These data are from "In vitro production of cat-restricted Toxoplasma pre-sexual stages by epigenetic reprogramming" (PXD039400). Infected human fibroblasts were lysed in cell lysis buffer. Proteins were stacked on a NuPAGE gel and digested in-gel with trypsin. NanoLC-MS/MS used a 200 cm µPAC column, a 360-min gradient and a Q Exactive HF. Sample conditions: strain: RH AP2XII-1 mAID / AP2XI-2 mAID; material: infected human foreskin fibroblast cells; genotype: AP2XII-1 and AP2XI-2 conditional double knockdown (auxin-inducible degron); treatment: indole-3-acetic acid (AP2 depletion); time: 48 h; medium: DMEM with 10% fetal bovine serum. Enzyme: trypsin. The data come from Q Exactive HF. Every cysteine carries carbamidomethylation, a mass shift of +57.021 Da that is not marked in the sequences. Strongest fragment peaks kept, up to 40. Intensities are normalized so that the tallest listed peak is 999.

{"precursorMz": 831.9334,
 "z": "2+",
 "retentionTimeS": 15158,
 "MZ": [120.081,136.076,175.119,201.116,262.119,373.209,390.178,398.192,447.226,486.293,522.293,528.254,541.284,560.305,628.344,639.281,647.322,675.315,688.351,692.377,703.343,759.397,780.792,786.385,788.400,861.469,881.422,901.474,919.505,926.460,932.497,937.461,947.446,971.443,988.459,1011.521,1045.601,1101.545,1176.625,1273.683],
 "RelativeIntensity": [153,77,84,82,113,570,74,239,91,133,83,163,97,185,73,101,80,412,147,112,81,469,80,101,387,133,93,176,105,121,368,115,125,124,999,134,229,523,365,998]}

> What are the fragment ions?
373.209 y3, 486.293 y4, 861.469 y7, 932.497 y8, 1045.601 y9, 1176.625 y10, 1273.683 y11, 262.119 b2, 390.178 b3, 628.344 y11-H2O²⁺, 692.377 y12-H2O²⁺, 447.226 internal LADF, 675.315 internal PMLADF, 120.081 imm. F

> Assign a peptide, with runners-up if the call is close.
FNQPMLADFILPEK - 0.99

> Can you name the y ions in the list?
y3, y4, y7, y8, y9, y10 and y11.

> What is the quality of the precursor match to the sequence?
Computed m/z 831.9316, giving +2.1 ppm error.

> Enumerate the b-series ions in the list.
b2 and b3.